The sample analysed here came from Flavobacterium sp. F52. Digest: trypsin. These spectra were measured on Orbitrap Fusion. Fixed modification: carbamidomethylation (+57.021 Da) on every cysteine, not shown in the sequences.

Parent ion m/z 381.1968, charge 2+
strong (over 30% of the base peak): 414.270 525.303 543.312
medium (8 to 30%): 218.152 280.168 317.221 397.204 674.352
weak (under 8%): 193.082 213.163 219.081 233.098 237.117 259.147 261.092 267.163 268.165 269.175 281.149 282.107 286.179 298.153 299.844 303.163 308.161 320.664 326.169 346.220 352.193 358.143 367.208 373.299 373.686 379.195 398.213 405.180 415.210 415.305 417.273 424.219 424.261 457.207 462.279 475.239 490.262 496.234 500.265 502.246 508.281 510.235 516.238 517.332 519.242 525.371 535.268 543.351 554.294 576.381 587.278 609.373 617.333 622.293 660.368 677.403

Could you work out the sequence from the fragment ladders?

The precursor is at m/z 381.1968, its charge is 2+, and its neutral mass is 760.379 Da.

y ladder, starting at 19.018 for water plus a proton, read from the C-terminus:
y2 218.152: +199.134 = tentatively A + K, order unknown
y3 317.221: +99.069 = V
y4 414.270: +97.049 = P
y5 543.312: +129.042 = E
y6 674.352: +131.040 = M
Mass difference, last y ion to MH+: 87.03 = S

Result: SMEPV(199.134 Da), incomplete where a mass is shown.

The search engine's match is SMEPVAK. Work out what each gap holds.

199.134 Da is AK, whose residues add up to 199.132.
The whole peptide comes to 760.379 Da, against 760.379 measured.

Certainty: 99%
Fragment ions: y2 (218.152), b2 (219.081), int(ME) (261.092), int(PVA) (268.165), int(EPV-H2O) (308.161), y3 (317.221), int(EPV) (326.169), int(MEP) (358.143), y4 (414.270), y5-H2O (525.303), y5 (543.312), y6 (674.352)